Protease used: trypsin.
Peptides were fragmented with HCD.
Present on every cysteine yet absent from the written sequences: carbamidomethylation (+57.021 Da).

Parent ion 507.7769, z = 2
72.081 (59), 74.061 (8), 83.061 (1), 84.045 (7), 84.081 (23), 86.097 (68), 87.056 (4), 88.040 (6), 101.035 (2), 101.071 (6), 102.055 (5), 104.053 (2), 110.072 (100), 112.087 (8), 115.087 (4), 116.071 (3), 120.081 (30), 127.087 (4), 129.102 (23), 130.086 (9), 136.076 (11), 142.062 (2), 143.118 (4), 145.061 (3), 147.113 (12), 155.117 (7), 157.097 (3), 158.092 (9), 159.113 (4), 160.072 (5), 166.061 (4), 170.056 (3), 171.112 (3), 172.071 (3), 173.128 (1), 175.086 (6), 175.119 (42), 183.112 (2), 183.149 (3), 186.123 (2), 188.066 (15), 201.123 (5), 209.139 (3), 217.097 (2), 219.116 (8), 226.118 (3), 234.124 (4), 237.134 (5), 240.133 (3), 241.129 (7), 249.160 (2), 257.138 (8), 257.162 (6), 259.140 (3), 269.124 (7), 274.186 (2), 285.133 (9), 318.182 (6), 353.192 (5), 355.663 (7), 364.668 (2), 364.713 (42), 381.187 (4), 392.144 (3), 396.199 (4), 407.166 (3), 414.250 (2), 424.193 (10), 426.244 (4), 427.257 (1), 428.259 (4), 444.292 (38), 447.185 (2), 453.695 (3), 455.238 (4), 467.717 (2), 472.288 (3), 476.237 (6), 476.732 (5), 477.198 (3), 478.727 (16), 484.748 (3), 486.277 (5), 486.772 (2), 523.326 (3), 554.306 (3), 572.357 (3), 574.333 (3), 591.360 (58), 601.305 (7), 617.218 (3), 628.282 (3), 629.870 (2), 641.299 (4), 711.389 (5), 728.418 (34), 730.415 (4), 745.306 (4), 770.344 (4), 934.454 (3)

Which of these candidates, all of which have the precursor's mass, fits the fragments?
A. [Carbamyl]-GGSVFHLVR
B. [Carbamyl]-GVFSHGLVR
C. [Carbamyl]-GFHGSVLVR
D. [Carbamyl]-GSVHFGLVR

It is D, [Carbamyl]-GSVHFGLVR.

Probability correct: 99%
Peak labels: 110.072 Imm-H; 86.097 Imm-L/I; 72.081 Imm-V; 591.360 y5; 364.713 y6^2; 175.119 y1; 444.292 y4; 728.418 y6; 120.081 Imm-F; 188.066 b2; 424.193 b4; 285.133 internal-HF; 158.092 y1-NH3; 112.087 Imm-R-NH3; 257.138 internal-HF-CO; 269.124 b3-H2O; 257.162 y2-NH3; 318.182 internal-FGL; 160.072 a2; 237.134 internal-VH; 711.389 y6-NH3; 143.118 internal-GL-CO; 396.199 a4; 455.238 internal-HFGL; 574.333 y5-NH3; 170.056 b2-H2O; 209.139 internal-VH-CO; 171.112 internal-GL; 259.140 a3; 628.282 b6; 274.186 y2; 101.035 b1; 414.250 y7^2